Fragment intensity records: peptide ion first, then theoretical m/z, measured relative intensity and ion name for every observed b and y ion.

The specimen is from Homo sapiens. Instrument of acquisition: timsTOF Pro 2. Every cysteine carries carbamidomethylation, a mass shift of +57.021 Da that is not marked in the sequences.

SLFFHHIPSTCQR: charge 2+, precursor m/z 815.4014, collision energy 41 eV
632.319=67 b5
748.341=78 y6
769.378=100 b6
861.425=98 y7
882.462=77 b7
998.484=64 y8

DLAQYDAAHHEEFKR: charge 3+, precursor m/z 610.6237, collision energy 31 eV
229.118=54 b2
300.155=61 b3
620.297=100 y10^2
701.829=54 y11^2
765.858=92 y12^2
801.376=55 y13^2
845.426=78 y6
982.485=66 y7

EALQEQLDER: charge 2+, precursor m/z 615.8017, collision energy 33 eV
419.188=86 y3
442.230=100 b4
532.273=60 y4
571.272=63 b5
660.331=43 y5
789.374=39 y6
917.432=67 y7
1030.516=16 y8

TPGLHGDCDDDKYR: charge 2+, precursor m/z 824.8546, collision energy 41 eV
338.182=37 y2
369.213=33 b4
466.277=24 y3
506.272=10 b5
563.294=7 b6
581.304=43 y4
678.321=29 b7
696.331=100 y5
811.358=14 y6
953.378=26 b9
971.389=8 y7
1068.405=20 b10
1086.416=29 y8
1143.437=23 y9
1183.432=25 b11
1280.496=30 y10
1450.602=25 y12